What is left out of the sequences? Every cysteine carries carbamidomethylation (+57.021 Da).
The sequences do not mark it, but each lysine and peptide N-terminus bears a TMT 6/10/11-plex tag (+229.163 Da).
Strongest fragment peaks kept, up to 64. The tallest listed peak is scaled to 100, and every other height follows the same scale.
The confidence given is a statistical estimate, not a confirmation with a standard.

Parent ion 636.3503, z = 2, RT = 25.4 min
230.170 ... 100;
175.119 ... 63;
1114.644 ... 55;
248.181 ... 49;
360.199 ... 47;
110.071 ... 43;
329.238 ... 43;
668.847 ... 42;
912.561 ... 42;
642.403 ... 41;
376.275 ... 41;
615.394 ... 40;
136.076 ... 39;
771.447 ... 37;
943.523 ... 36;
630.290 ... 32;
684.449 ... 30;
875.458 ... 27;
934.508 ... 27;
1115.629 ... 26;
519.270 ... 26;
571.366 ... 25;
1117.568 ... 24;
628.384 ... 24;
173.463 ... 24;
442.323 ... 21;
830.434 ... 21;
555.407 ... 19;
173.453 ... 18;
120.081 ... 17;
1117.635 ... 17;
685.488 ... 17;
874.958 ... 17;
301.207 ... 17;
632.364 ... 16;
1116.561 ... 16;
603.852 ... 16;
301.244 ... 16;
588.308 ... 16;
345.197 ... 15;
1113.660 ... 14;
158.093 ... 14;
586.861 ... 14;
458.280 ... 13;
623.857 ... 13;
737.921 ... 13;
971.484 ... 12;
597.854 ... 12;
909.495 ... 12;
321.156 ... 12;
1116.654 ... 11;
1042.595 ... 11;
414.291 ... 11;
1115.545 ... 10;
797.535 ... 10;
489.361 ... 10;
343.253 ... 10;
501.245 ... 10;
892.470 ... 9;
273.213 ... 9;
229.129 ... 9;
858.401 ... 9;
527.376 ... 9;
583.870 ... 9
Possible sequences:
#1 AILDEYYR - highly likely, 90%
Molecular formula: C56[13C]4H91N12[15N]O17
Precursor error: +7.9 ppm
Intensity explained: 29%
Bonds covered: 7 of 7
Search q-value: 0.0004
Organism: Homo sapiens
Neutral mass: 1270.686 Da
Order not shown by the fragments: none
Ions assigned:
136.08: imm(Y)
158.09: y1-17
175.12: y1
230.17: tag ion
273.21: a1
301.21: b1
321.16: y2-17
414.29: b2
501.25: y3
527.38: b3
630.29: y4
642.40: b4
771.45: b5
858.40: y6
934.51: b6
971.48: y7
Looks chimeric with: VILEIDNAR (2+), giving y3 360.20, b2 442.32, b3 555.41, y5 588.31, b4 684.45, b5 797.54, y7 830.43, b6 912.56, y8 943.52

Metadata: Source species: Homo sapiens. Sample details: material: sperm from semen; clinical group: normal. enzyme=trypsin. Precursors were fragmented using HCD; instrument: Orbitrap Fusion.